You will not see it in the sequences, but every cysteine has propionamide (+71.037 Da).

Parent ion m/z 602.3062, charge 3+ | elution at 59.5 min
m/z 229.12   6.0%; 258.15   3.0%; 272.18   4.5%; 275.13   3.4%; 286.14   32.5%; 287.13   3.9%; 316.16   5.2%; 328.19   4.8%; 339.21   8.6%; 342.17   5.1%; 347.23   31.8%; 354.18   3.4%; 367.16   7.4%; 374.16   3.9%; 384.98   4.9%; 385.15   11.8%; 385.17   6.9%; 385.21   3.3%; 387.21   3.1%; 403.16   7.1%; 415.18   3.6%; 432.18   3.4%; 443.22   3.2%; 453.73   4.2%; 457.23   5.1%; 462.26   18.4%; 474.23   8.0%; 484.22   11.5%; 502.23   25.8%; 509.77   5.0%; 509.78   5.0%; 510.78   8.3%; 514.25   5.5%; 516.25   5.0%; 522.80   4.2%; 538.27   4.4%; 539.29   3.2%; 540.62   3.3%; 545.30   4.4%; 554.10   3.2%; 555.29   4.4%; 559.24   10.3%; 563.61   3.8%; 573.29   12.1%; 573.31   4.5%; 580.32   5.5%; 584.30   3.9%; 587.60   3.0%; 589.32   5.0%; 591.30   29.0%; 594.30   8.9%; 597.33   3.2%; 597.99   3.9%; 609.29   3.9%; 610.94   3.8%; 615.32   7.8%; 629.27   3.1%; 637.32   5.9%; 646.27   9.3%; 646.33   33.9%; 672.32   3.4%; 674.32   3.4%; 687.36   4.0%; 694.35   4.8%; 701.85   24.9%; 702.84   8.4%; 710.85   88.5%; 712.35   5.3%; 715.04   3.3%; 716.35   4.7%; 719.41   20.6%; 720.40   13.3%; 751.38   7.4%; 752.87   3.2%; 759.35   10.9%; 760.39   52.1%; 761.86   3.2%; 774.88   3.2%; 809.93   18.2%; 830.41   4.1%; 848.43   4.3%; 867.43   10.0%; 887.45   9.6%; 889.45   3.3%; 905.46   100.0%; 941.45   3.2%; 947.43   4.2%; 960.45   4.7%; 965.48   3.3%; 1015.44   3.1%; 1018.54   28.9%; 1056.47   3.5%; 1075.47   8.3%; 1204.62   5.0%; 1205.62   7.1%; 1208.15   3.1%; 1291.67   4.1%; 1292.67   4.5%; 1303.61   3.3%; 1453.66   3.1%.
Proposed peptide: ADVVESWIGEKEN[Deamidated]SLK 0.99
Chemical formula: C79H125N19O29; Calculated monoisotopic mass: 1803.8891 Da; Mass error: +4.3 ppm; Bond coverage: 13 of 15; Protein's organism: Homo sapiens; Neutral mass: 1803.897 Da; Order taken from the database: S14-K16
Ion assignments: internal-VE at 229.12; b3 at 286.14; internal-VVE at 328.19; y3 at 347.23; internal-ESW-H2O at 385.15; b4 at 385.21; internal-ESW at 403.16; internal-DVVE at 443.22; y4 at 462.26; internal-VESW at 502.23; y9²⁺ at 509.77; b5 at 514.25; internal-ESWI at 516.25; y5-H2O at 573.29; y5 at 591.30; y10-NH3²⁺ at 594.30; y11-H2O²⁺ at 637.32; y11²⁺ at 646.33; b12²⁺ at 672.32; y12-H2O²⁺ at 701.85; y12²⁺ at 710.85; y6 at 719.41; y13-H2O²⁺ at 751.38; y13²⁺ at 760.39; y14²⁺ at 809.93; y7-H2O at 830.41; y7 at 848.43; y15²⁺ at 867.43; y8-H2O at 887.45; y8 at 905.46; y9 at 1018.54; y10 at 1204.62; y10 isotope at 1205.62; y11 at 1291.67; y11 isotope at 1292.67

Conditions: The sample is from Homo sapiens. Sample conditions: material: cerebral cortex; clinical group: Alzheimer disease; extract: sarkosyl-insoluble fraction. Proteins were proteolysed with trypsin. The instrument was timsTOF Pro.